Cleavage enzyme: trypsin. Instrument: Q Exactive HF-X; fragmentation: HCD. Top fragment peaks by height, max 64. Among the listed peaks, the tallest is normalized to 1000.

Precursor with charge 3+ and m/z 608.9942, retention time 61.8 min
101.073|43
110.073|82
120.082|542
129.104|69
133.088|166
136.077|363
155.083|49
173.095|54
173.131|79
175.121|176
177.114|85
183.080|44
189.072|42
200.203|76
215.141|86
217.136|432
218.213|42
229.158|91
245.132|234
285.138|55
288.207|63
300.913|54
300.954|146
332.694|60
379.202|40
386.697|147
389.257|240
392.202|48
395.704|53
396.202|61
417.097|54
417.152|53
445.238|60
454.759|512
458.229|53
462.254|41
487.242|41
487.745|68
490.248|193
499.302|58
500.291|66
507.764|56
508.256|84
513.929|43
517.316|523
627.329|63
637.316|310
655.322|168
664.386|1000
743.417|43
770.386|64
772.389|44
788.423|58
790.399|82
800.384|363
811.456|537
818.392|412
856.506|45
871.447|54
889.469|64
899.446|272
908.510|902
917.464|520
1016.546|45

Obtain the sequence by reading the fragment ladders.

The precursor ion at m/z 608.9942 carries charge 3+, so its neutral mass is 1823.961 Da.

y ions: C-terminus first, starting mass water plus a proton (19.018):
y1 175.121: +156.103 = R
y2 288.207: +113.086 = L/I
y3 389.257: +101.050 = T
y4 517.316: +128.059 = Q
y5 664.386: +147.070 = F
y6 811.456: +147.070 = F
y7 908.510: +97.054 = P
Whole peptide (MH+) minus the last y ion: 916.46 = an unassigned stretch

b series, read from the N-terminus, beginning at a proton (1.007):
b ion 508.256: +507.249 = an unassigned stretch
b ion 655.322: +147.066 = F
b ion 818.392: +163.070 = Y
b ion 917.464: +99.072 = V

These steps get as far as (507.249 Da)FYVPFFQTLR, leaving the gaps open. I and L are not distinguished.

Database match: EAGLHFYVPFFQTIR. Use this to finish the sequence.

- EAGLH: calculated 507.244, observed 507.249
Calculated mass 1823.936 Da; observed 1823.961 Da.

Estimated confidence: very high
Identified fragments: 101.073 -> imm Q; 110.073 -> imm H; 120.082 -> imm F; 136.077 -> imm Y; 173.095 -> a2; 175.121 -> y1; 183.080 -> b2-H2O; 215.141 -> int TI; 217.136 -> int PF-CO; 245.132 -> int PF; 285.138 -> int HF; 288.207 -> y2; 332.694 -> y5 2+; 389.257 -> y3; 392.202 -> int PFF; 454.759 -> y7 2+; 490.248 -> b5-H2O; 499.302 -> y4-H2O; 500.291 -> y4-NH3; 507.764 -> b9 2+; 508.256 -> b5; 517.316 -> y4; 627.329 -> a6; 637.316 -> b6-H2O; 655.322 -> b6; 664.386 -> y5; 790.399 -> a7; 800.384 -> b7-H2O; 811.456 -> y6; 818.392 -> b7; 889.469 -> a8; 899.446 -> b8-H2O; 908.510 -> y7; 917.464 -> b8